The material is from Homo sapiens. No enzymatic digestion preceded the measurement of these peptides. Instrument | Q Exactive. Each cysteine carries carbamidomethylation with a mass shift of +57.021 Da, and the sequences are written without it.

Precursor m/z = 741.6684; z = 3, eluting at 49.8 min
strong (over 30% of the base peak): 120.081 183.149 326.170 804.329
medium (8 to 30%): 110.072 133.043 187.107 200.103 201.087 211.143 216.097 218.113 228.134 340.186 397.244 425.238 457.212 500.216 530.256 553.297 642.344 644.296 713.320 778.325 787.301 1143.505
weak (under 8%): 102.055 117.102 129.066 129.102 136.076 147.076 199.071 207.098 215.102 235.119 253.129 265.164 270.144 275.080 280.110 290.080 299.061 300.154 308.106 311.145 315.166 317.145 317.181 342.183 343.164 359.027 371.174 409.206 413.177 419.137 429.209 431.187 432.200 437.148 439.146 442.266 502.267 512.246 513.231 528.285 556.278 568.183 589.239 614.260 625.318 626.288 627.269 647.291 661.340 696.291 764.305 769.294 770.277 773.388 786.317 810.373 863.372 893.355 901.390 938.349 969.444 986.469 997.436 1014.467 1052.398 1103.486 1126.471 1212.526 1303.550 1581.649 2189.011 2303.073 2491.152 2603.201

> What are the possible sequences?
TNTNVNCPIECFMPLDVQA - confident

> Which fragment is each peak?
immonium E (102.055), immonium F (120.081), immonium C(cam) (133.043), b2-NH3+ (199.071), y2-H2O+ (200.103), y2-NH3+ (201.087), b2+ (216.097), y2+ (218.113), y3-NH3+ (300.154), int. TNV (315.166), b3+ (317.145), y3+ (317.181), int. PLD (326.170), int. PIE (340.186), int. MPL (342.183), int. CPI (371.174), b4-H2O+ (413.177), int. ECF-H2O (419.137), int. PLDV (425.238), int. NTNV (429.209), b4+ (431.187), int. ECF (437.148), int. CFM (439.146), int. MPLD (457.212), int. CPIE (500.216), b5-H2O+ (512.246), b5-NH3+ (513.231), b5+ (530.256), int. PLDVQ (553.297), y6-NH3+ (625.318), b6-H2O+ (626.288), b6-NH3+ (627.269), y6+ (642.344), b6+ (644.296), y7+ (773.388), int. PIECFM (778.325), b7-H2O+ (786.317), b7-NH3+ (787.301), b7+ (804.329), b8+ (901.390), a9+ (986.469), b9-NH3+ (997.436), b9+ (1014.467), b10-NH3+ (1126.471), b10+ (1143.505), b13+ (1581.649)

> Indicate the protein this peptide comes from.
Fibronectin (FN1, P02751), residues 2452 to 2470.

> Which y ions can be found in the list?
y2, y3, y6 and y7.

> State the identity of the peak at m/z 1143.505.
Assignment for m/z 1143.505: b10+, i.e. the first 10 residues (TNTNVNCPIE), charge 1+.

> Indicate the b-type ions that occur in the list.
b2, b3, b4, b5, b6, b7, b8, b9, b10 and b13.